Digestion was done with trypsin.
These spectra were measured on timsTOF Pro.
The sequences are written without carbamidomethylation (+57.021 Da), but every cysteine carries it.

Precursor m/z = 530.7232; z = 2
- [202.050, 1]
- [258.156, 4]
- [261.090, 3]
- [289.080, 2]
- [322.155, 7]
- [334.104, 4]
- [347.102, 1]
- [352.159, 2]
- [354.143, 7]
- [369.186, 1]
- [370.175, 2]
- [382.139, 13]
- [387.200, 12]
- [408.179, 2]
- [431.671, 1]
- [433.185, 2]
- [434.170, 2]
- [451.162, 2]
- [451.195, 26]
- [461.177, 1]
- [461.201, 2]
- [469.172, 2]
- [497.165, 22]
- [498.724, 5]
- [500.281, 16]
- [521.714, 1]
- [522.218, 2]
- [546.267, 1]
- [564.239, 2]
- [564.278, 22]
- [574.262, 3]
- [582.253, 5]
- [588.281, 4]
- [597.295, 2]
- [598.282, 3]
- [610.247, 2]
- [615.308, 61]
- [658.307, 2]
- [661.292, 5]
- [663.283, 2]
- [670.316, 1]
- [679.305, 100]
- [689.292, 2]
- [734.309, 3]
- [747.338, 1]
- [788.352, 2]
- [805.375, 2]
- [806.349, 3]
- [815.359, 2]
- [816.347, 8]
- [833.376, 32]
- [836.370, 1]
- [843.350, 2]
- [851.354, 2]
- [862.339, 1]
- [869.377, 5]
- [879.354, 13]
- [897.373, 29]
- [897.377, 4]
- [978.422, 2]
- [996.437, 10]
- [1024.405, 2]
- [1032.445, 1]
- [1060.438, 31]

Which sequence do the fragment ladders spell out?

The neutral mass of the precursor (m/z 530.7232, 2+) is 1059.432 Da.

The y ions, taken from the C-terminus, build up from water plus a proton (19.018):
y2 322.155: +303.137 = a gap, perhaps M(+15.99) + R
y3 451.195: +129.040 = E
y4 564.278: +113.083 = L/I
y5 679.305: +115.027 = D
y? 897.377: +218.072 = a gap, perhaps A + M(+15.99), or M + S
Spacing between the final y ion and MH+: 163.06 = Y

b ladder, read from the N-terminal end, beginning with a proton (1.007):
b? 382.139: +381.132 = an unassigned stretch
b? 497.165: +115.026 = D
b? 610.247: +113.082 = L/I
Delta mass, final b ion to full peptide (MH+ minus water): 432.18 = an unassigned stretch

Combined: Y<gap 218.072>DLE<gap 303.137>. These steps give only the mass of each gap. Read L as L or I.

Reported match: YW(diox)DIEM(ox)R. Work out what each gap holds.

W(diox) accounts for the 218.072 gap (calc. 218.069).
M(ox)R accounts for the 303.137 gap (calc. 303.137).
The whole peptide comes to 1059.433 Da, against 1059.432 measured.

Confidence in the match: 90%
Identified fragments: 322.155: y(2) | 451.195: y(3) | 564.278: y(4) | 679.305: y(5) | 897.377: y(6) | 382.139: b(2) | 497.165: b(3) | 610.247: b(4) | 258.156: y(2)-CH4SO | 387.200: y(3)-CH4SO | 433.185: y(3)-H2O | 434.170: y(3)-NH3 | 500.281: y(4)-CH4SO | 546.267: y(4)-H2O | 615.308: y(5)-CH4SO | 661.292: y(5)-H2O | 833.376: y(6)-CH4SO | 354.143: a(2) | 469.172: a(3) | 582.253: a(4) | 498.724: precursor-CH4SO++ | 521.714: precursor-H2O++ | 1060.438: precursor | 334.104: W(diox)D internal | 522.218: precursor-H2O++ 13C